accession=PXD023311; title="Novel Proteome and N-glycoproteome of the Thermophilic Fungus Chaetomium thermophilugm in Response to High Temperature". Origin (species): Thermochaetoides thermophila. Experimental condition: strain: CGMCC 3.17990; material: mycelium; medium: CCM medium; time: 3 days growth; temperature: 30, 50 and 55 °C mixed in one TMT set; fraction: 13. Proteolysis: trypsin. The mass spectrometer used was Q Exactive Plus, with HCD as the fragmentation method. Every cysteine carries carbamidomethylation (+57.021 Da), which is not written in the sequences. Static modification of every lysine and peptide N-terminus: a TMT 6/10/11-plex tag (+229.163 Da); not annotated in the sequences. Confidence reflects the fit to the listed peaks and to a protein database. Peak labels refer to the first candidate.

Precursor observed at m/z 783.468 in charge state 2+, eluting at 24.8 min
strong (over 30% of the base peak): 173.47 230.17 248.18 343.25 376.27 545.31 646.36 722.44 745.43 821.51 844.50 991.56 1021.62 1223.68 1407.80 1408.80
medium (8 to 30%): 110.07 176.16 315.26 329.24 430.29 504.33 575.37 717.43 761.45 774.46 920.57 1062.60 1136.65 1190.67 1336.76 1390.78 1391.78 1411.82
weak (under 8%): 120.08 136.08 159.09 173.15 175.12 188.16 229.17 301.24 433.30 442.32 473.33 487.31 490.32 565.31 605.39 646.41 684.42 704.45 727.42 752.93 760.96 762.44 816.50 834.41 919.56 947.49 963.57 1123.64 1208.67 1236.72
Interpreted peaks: 376.27 (y1), 504.33 (y2), 575.37 (y3), 722.44 (y4), 821.51 (y5), 920.57 (y6), 1021.62 (y7), 1136.65 (y8), 1223.68 (y9), 343.25 (b1), 430.29 (b2), 545.31 (b3), 646.36 (b4), 745.43 (b5), 844.50 (b6), 991.56 (b7), 1062.60 (b8), 1190.67 (b9), 487.31 (y2-NH3), 727.42 (b5-H2O), 315.26 (a1), 717.43 (a5), 816.50 (a6), 963.57 (a7), 774.46 (p-H2O++), 120.08 (immonium F), 230.17 (cleaved tag)
Possible peptides: {"LSDTVVFAQK": "firm"}
PTMs: only the fixed ones
Elemental formula: C66[13C]8H122N14[15N]2O20
Bonds covered: 9 of 9
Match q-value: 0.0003
Species: Chaetomium thermophilum